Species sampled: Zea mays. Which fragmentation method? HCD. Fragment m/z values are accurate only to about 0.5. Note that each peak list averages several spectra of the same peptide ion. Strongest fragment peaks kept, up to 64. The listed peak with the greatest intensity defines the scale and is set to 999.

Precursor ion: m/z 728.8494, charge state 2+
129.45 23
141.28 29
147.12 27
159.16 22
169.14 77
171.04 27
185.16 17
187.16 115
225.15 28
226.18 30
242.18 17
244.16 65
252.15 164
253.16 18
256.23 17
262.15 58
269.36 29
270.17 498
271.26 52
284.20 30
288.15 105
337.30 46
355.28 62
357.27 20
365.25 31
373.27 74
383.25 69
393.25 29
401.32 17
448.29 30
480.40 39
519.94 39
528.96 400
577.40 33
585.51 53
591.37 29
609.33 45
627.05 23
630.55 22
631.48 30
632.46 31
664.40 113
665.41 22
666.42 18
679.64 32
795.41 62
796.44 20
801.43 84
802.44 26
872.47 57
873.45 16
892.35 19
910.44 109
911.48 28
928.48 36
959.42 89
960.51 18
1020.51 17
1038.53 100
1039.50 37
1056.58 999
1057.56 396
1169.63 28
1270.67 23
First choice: VSTIPSAHSEGEDK [99%]
Chemical formula: C60H97N17O25 | Monoisotopic mass: 1455.6842 Da | Backbone bonds with an ion: 12 of 13 | Stretches of unproven order: G11-E12
Peak labels:
y1	147.12
a2	159.16
b2-18	169.14
b2	187.16
y2-18	244.16
y2	262.15
b3-18	270.17
b3	288.15
b4-18	383.25
b4	401.32
y4	448.29
b5-18	480.40
y10^2	528.96
y5	577.40
y6	664.40
y6 13C	665.41
y13^2	679.64
y7	801.43
y7 13C	802.44
y8	872.47
y8 13C	873.45
y9	959.42
y9 13C	960.51
y10-18	1038.53
y10	1056.58
y10 13C	1057.56
y11	1169.63
y12	1270.67